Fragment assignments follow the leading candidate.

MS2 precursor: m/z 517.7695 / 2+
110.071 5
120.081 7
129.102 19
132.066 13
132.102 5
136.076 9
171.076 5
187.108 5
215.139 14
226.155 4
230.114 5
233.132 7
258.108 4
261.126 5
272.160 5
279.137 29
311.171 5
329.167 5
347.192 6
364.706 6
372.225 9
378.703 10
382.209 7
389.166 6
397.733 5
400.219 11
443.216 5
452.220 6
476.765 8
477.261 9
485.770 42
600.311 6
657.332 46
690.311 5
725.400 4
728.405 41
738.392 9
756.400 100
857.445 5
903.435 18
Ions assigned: 132.102: y1 +L; 279.137: y2 +M(+15.99); 600.311: b6; 657.332: b7 +G; 329.167: b7^2+; 756.400: b8 +V; 378.703: b8^2+; 903.435: b9 +M(+15.99); 452.220: b9^2+; 215.139: y2-64; 261.126: y2-18; 738.392: b8-18; 443.216: b9-18^2+; 728.405: a8; 485.770: p-64^2+
Top hit: RPSTGTGVM(+15.99)L
Probability: 0.90
Modified residues: oxidation on M9; Molecular formula: C42H75N13O15S; Monoisotopic mass: 1033.5226 Da; Explained intensity: 67%; Bond coverage: 4 of 9; Protein's organism: Homo sapiens; Measured neutral mass: 1033.524 Da

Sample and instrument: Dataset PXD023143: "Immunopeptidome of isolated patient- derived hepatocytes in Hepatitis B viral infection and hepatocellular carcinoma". organism=Homo sapiens. Conditions of this sample: extract: HLA-I bound peptides (immunoprecipitation). Data were acquired on peptides that had not been treated with a protease. Measured on Orbitrap Fusion Lumos (HCD).